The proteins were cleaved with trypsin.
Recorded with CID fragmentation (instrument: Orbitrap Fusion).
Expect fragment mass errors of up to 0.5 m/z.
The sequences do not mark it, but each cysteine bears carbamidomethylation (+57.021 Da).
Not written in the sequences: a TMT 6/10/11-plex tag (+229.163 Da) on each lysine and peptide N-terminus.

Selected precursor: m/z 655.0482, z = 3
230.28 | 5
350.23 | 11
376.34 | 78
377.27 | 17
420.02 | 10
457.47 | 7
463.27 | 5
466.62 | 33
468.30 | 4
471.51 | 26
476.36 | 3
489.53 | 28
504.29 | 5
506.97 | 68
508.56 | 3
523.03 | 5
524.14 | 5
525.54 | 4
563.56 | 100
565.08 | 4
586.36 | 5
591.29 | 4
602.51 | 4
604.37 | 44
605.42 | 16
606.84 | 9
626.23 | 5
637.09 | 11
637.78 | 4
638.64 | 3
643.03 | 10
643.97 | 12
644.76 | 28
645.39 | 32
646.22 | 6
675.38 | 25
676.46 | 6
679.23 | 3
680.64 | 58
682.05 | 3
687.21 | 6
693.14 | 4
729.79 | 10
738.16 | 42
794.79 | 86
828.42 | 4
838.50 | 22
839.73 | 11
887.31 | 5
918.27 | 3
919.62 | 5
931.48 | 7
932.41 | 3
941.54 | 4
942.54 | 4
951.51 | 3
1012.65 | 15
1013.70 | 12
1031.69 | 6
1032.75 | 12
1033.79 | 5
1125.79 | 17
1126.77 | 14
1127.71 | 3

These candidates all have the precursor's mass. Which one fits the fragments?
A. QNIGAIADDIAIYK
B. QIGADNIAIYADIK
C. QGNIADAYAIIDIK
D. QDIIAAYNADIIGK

Option B, QIGADNIAIYADIK.

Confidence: 0.99
Labelled peaks: 376.34 = y1 +K | 489.53 = y2 +I | 604.37 = y3 +D | 675.38 = y4 +A | 838.50 = y5 +Y | 420.02 = y5++ | 951.51 = y6 +I | 476.36 = y6++ | 828.42 = b6 | 941.54 = b7 +I | 1012.65 = b8 +A | 506.97 = b8++ | 1125.79 = b9 +I | 563.56 = b9++ | 644.76 = b10++ +Y | 680.64 = b11++ +A | 738.16 = b12++ +D | 794.79 = b13++ +I | 586.36 = y3-H2O | 377.27 = y1 iso1 | 605.42 = y3 iso1 | 676.46 = y4 iso1 | 1013.70 = b8 iso1 | 1126.77 = b9 iso1